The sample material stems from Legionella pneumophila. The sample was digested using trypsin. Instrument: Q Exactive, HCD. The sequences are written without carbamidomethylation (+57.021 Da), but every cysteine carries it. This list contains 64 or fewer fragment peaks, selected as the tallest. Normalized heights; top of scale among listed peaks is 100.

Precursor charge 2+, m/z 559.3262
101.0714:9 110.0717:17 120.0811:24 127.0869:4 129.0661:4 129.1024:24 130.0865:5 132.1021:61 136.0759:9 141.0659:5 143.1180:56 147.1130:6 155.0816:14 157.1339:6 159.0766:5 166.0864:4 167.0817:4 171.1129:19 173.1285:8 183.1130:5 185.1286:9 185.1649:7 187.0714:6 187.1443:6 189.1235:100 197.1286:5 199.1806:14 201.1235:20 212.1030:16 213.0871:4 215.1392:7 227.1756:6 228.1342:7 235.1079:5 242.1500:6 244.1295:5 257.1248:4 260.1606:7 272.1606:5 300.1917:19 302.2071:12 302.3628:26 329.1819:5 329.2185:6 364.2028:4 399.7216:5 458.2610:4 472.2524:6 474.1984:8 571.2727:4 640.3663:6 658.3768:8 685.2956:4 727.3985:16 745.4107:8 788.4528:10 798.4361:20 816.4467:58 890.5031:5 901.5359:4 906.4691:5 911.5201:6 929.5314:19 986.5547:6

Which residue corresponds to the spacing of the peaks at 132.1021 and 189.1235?
The peaks are 57.0214 apart, matching glycine (G) with residue mass 57.0215.

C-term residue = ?
Leucine or isoleucine (L/I).

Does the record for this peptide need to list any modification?
No.

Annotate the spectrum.
132.10: y1+ +L | 189.12: y2+ +G | 302.21: y3+ +I | 329.22: b3+ +KVT | 458.26: b4+ +E | 658.38: b6+ +SI | 745.41: b7+ +S | 816.45: b8+ +A | 929.53: b9+ +I | 986.55: b10+ +G | 171.11: y2-H2O+ | 640.37: b6-H2O+ | 727.40: b7-H2O+ | 364.20: b7-H2O++ | 798.44: b8-H2O+ | 399.72: b8-H2O++ | 911.52: b9-H2O+ | 788.45: a8+ | 901.54: a9+ | 141.07: int. SA-H2O | 157.13: int. AI-CO | 159.08: int. SA | 173.13: int. VT-CO | 183.11: int. VT-H2O | 185.13: int. AI | 201.12: int. VT | 242.15: int. AIG | 272.16: int. ISA | 329.18: int. SAIG

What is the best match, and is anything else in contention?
{"KVTESISAIGL": "confident, 99%"}

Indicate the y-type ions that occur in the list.
y1, y2 and y3.

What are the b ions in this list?
b3, b4, b6, b7, b8, b9 and b10.

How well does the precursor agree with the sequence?
The computed m/z is 559.3268; the error is therefore -1.1 ppm.